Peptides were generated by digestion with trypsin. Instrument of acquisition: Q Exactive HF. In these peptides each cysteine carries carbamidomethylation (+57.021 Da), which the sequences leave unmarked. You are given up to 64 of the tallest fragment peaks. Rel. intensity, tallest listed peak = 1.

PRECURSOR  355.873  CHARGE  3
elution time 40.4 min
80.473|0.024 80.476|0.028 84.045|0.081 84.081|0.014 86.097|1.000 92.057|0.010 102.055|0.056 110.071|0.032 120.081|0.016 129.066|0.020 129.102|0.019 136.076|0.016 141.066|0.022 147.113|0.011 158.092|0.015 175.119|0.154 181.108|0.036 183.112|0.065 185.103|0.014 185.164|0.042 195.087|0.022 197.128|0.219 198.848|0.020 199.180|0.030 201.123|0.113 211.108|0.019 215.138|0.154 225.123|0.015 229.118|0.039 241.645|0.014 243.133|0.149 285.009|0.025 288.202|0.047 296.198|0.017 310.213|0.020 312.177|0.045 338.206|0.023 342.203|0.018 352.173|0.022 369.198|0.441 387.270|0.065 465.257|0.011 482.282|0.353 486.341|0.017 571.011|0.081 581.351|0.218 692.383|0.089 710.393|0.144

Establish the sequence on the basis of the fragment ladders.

Neutral mass 1064.597 Da (precursor m/z 355.873, 3+).

y fragments, read from the C-terminus, starting with one water and one proton (19.018):
y1 175.119: +156.101 = R
y2 312.177: +137.058 = H
y3 369.198: +57.021 = G
y4 482.282: +113.084 = L/I
y5 581.351: +99.069 = V
y6 710.393: +129.042 = E
Last y ion to MH+: 355.21 = a gap of unknown composition

Sequence with mass gaps: {355.21}EVLGHR. Read L as L or I.

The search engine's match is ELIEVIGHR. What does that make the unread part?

ELI weighs 355.211, for the gap of 355.21.
Calculated mass 1064.598 Da; observed 1064.597 Da.

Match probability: 0.99
Identified fragments: 84.045 -> immonium E-H2O | 86.097 -> immonium L/I | 102.055 -> a1 | 110.071 -> immonium H | 158.092 -> y1-NH3 | 175.119 -> y1 | 185.103 -> y3^2 | 195.087 -> internal-GH | 201.123 -> internal-EV-CO | 211.108 -> internal-EV-H2O | 215.138 -> a2 | 225.123 -> b2-H2O | 229.118 -> internal-EV | 241.645 -> y4^2 | 243.133 -> b2 | 312.177 -> y2 | 338.206 -> b3-H2O | 342.203 -> internal-IEV | 352.173 -> y3-NH3 | 369.198 -> y3 | 465.257 -> y4-NH3 | 482.282 -> y4 | 581.351 -> y5 | 692.383 -> y6-H2O | 710.393 -> y6